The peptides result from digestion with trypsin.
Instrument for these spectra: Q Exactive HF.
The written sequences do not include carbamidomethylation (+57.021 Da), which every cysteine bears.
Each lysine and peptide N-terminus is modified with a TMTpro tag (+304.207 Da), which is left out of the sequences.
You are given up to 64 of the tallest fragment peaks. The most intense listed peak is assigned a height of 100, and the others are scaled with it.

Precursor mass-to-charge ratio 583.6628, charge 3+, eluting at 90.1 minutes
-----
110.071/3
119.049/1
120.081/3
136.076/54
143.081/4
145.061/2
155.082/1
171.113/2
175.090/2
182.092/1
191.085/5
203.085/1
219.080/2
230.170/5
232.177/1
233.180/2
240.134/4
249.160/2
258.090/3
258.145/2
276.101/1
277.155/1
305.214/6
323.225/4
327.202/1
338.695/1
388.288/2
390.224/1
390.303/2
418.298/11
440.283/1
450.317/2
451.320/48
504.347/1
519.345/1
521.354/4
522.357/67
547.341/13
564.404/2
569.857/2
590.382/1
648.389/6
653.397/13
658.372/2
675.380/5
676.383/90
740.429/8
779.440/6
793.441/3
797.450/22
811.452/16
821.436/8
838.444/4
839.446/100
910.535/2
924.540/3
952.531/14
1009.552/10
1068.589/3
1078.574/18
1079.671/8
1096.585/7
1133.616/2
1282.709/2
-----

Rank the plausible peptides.
LEEYLGSMAK
Assignment confidence: 99%

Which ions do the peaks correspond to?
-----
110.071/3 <none>
119.049/1 <none>
120.081/3 <none>
136.076/54 <Imm-Y>
143.081/4 <none>
145.061/2 <internal GS>
155.082/1 <none>
171.113/2 <internal LG>
175.090/2 <internal MA-CO>
182.092/1 <none>
191.085/5 <internal SM-CO>
203.085/1 <internal MA>
219.080/2 <internal SM>
230.170/5 <none>
232.177/1 <none>
233.180/2 <none>
240.134/4 <internal LGS-H2O>
249.160/2 <internal YL-CO>
258.090/3 <internal GSM-H2O>
258.145/2 <internal LGS>
276.101/1 <internal GSM>
277.155/1 <internal YL>
305.214/6 <intact tag>
323.225/4 <none>
327.202/1 <y3^2>
338.695/1 <none>
388.288/2 <none>
390.224/1 <y5-H2O^2>
390.303/2 <a1>
418.298/11 <b1>
440.283/1 <none>
450.317/2 <none>
451.320/48 <y1>
504.347/1 <y2-H2O>
519.345/1 <a2>
521.354/4 <none>
522.357/67 <y2>
547.341/13 <b2>
564.404/2 <none>
569.857/2 <none>
590.382/1 <none>
648.389/6 <a3>
653.397/13 <y3>
658.372/2 <b3-H2O>
675.380/5 <none>
676.383/90 <b3>
740.429/8 <y4>
779.440/6 <y5-H2O>
793.441/3 <none>
797.450/22 <y5>
811.452/16 <a4>
821.436/8 <b4-H2O>
838.444/4 <none>
839.446/100 <b4>
910.535/2 <y6>
924.540/3 <a5>
952.531/14 <b5>
1009.552/10 <b6>
1068.589/3 <a7>
1078.574/18 <b7-H2O>
1079.671/8 <none>
1096.585/7 <b7>
1133.616/2 <none>
1282.709/2 <none>
-----

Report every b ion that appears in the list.
b1, b2, b3, b4, b5, b6 and b7.

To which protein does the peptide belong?
Exocyst complex component 7 (Exoc7, O54922), residues 109 to 118.

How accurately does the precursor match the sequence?
The calculated m/z is 583.6631, so the error is -0.6 ppm.